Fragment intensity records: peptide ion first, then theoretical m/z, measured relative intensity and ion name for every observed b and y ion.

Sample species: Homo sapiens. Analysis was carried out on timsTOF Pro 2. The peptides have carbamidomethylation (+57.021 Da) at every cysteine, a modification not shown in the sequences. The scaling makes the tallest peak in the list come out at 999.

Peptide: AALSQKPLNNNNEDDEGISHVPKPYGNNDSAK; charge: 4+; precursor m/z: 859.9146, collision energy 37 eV
[
1. [713.857,999] y13++
2. [842.426,989] y16++
3. [576.312,980] b11++
4. [697.855,913] b13++
5. [813.915,794] y15++
6. [1093.527,789] y10
7. [755.368,726] b14++
8. [964.461,712] y18++
9. [1021.974,683] y19++
10. [906.947,640] y17++
11. [809.488,579] b8
12. [1086.496,492] y20++
13. [1190.580,435] y11
14. [705.316,411] y7
15. [599.351,387] b6
16. [633.333,320] b12++
17. [595.794,311] y11++
18. [471.256,234] b5
19. [923.531,225] b9
20. [965.432,215] y9
]

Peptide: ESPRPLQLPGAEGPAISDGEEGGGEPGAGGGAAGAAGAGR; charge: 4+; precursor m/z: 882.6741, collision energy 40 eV
[
1. [404.719,999] b7++
2. [630.332,896] y8
3. [921.515,809] b8
4. [699.329,762] y19++
5. [807.436,739] b16++
6. [431.236,696] y5
7. [872.433,656] y12
8. [1332.691,653] b13
9. [549.276,643] y15++
10. [472.239,599] y13++
11. [1151.551,579] b24++
12. [1328.628,569] b28++
13. [642.308,553] y17++
14. [701.369,539] y9
15. [638.338,529] b12++
16. [360.199,519] y4
17. [750.894,513] b15++
18. [763.851,493] y20++
19. [943.470,486] y13
20. [408.210,480] y11++
21. [303.178,473] y3
22. [666.849,473] b13++
23. [502.273,453] y6
24. [815.412,450] y11
25. [559.295,436] y7
26. [1066.019,430] b21++
27. [1098.499,410] y27++
28. [1097.545,383] y15
29. [470.236,376] b4
30. [1001.497,370] b20++
31. [1018.568,366] b9
32. [1000.492,350] y14
33. [1216.072,346] b25++
34. [1146.627,343] b11
35. [680.373,336] b6
36. [758.390,320] y10
37. [1075.589,293] b10
38. [808.431,280] b7
39. [1613.865,256] b16
40. [500.750,250] y14++
41. [1275.669,240] b12
]

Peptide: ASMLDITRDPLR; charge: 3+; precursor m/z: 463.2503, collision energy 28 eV
[
1. [615.337,999] y10++
2. [435.761,991] y7++
3. [493.275,855] y8++
4. [658.853,811] y11++
5. [549.817,784] y9++
6. [385.256,672] y3
7. [379.219,591] y6++
8. [288.203,430] y2
9. [607.316,297] b11++
10. [500.283,286] y4
11. [888.461,286] b8
12. [656.384,275] y5
]

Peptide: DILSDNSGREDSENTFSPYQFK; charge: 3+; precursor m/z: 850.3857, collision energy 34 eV
[
1. [817.350,999] b15++
2. [1003.448,695] y17++
3. [229.118,595] b2
4. [766.827,558] b14++
5. [769.388,534] y6
6. [1161.019,469] y20++
7. [1104.477,459] y19++
8. [902.910,410] y15++
9. [745.336,390] b7
10. [682.356,380] y5
11. [1060.961,359] y18++
12. [1017.504,335] y8
13. [1064.459,318] b19++
14. [1418.603,229] b13
15. [916.456,181] y7
]

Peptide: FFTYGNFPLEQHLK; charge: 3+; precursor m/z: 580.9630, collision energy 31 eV
[
1. [432.751,999] y7++
2. [864.494,738] y7
3. [1182.627,613] y10
4. [673.349,466] y11++
5. [396.192,392] b3
6. [723.872,355] y12++
7. [591.817,287] y10++
8. [767.441,273] y6
9. [730.320,269] b6
10. [295.144,267] b2
11. [525.314,267] y4
12. [397.256,256] y3
13. [654.357,250] y5
14. [563.306,244] y9++
15. [1345.690,174] y11
16. [559.255,140] b4
17. [877.388,139] b7
18. [616.277,137] b5
19. [1011.562,96] y8
20. [506.285,41] y8++
]

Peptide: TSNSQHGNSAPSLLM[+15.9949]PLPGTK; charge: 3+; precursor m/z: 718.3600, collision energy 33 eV
[
1. [612.372,999] y6
2. [585.334,761] y11++
3. [759.407,642] y7
4. [771.354,609] b15++
5. [457.192,579] b9++
6. [876.423,515] b17++
7. [492.710,512] b10++
8. [436.749,493] y8++
9. [402.235,478] y4
10. [1169.660,448] y11
11. [697.837,445] b14++
12. [413.676,432] b8++
13. [1003.984,417] b20++
14. [655.279,405] b6
15. [305.182,402] y3
16. [641.295,402] b13++
17. [1026.513,381] y20++
18. [872.491,372] y8
19. [390.162,362] b4
20. [1168.498,347] b12
21. [1072.607,338] y10
22. [712.301,320] b7
23. [982.997,311] y19++
24. [984.413,283] b10
25. [826.344,265] b8
26. [985.575,253] y9
27. [1281.582,241] b13
28. [913.376,204] b9
29. [584.753,186] b12++
30. [541.237,104] b11++
]

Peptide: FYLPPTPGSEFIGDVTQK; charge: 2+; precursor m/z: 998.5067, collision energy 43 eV
[
1. [907.488,999] y8
2. [311.139,902] b2
3. [1036.531,897] y9
4. [521.276,783] b4
5. [647.336,783] y6
6. [424.223,704] b3
7. [719.376,664] b6
8. [1277.637,153] y12
]

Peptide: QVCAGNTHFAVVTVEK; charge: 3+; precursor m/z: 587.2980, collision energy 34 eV
[
1. [686.865,999] y13++
2. [565.814,836] y10++
3. [651.346,831] y12++
4. [459.202,825] b4
5. [476.271,793] y4
6. [388.165,744] b3
7. [515.290,727] y9++
8. [575.340,711] y5
9. [816.414,684] y15++
10. [622.835,662] y11++
11. [745.445,630] y7
12. [1029.573,619] y9
13. [276.155,602] y2
14. [674.408,597] y6
15. [766.880,548] y14++
16. [892.514,494] y8
]

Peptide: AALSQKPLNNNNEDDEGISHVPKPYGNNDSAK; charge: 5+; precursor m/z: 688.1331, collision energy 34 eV
[
1. [305.182,999] y3
2. [547.267,934] y10++
3. [595.794,913] y11++
4. [757.373,858] y14++
5. [343.198,812] b4
6. [906.947,747] y17++
7. [923.531,656] b9
8. [868.380,570] y8
9. [705.316,555] y7
10. [1021.974,535] y19++
11. [1265.660,510] b12
12. [1190.580,504] y11
13. [965.432,247] y9
]

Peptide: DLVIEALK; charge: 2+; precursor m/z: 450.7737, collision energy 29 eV
[
1. [672.429,999] y6
2. [573.361,389] y5
3. [641.350,229] b6
4. [460.277,224] y4
5. [331.234,190] y3
]